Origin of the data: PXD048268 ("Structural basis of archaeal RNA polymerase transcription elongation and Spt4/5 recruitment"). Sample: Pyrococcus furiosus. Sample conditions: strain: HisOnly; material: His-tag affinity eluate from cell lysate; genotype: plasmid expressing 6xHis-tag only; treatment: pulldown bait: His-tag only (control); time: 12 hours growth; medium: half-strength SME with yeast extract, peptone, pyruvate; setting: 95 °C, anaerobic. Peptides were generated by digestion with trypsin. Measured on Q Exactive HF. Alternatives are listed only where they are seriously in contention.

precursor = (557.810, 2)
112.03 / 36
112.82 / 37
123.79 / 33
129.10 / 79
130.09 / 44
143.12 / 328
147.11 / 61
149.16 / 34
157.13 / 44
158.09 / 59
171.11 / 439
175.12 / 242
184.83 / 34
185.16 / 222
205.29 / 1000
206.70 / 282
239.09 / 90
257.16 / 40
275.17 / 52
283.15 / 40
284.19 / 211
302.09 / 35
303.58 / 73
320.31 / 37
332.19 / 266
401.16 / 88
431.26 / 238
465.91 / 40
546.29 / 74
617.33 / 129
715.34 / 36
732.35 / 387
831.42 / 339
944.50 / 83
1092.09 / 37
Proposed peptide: VAIVDADVGQK (prob. 99%)
Modifications: none
Chemical formula: C48H83N13O17
Theoretical neutral mass: 1113.6030 Da
Matched intensity: 50%
Bond coverage: 9 of 10
Protein: Polyribonucleotide 5'-hydroxyl-kinase PF0112 (PF0112, Q8U4H6)
Location: 60-70
Protein's organism: Pyrococcus furiosus
Order not shown by the fragments: V1-A2
Assignments: 171.11 -> b2 | 732.35 -> y7 | 831.42 -> y8 | 143.12 -> a2 | 332.19 -> y3 | 431.26 -> y4 | 617.33 -> y6 | 401.16 -> internal VDAD | 944.50 -> y9 | 129.10 -> y1-H2O | 546.29 -> y5 | 147.11 -> y1 | 275.17 -> y2 | 130.09 -> y1-NH3 | 257.16 -> y2-H2O